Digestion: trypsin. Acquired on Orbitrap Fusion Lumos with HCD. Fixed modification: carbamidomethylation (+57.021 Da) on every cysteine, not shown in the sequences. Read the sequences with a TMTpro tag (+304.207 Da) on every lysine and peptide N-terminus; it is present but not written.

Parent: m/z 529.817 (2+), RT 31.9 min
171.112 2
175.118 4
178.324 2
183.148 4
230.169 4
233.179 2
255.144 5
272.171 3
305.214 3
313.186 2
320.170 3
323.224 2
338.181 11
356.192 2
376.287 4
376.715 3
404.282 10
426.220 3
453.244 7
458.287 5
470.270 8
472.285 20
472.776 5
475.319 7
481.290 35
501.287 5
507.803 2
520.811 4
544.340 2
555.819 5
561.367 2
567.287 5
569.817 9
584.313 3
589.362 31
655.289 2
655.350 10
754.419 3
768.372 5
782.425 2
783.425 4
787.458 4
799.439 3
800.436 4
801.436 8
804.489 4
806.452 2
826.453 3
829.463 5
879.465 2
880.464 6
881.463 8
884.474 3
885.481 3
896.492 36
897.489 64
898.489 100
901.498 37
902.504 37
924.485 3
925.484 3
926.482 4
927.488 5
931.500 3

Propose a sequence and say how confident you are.
VGGAPTPR (95%)

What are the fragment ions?
175.12 = y1 | 255.14 = y2-NH3 | 272.17 = y2 | 305.21 = whole tag | 356.19 = y3-NH3 | 376.29 = a1 | 404.28 = b1 | 453.24 = y4-NH3 | 470.27 = y4 | 520.81 = precursor-H2O^2+ | 561.37 = a4 | 589.36 = b4 | 655.35 = y7 | 787.46 = b6

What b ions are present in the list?
b1, b4 and b6.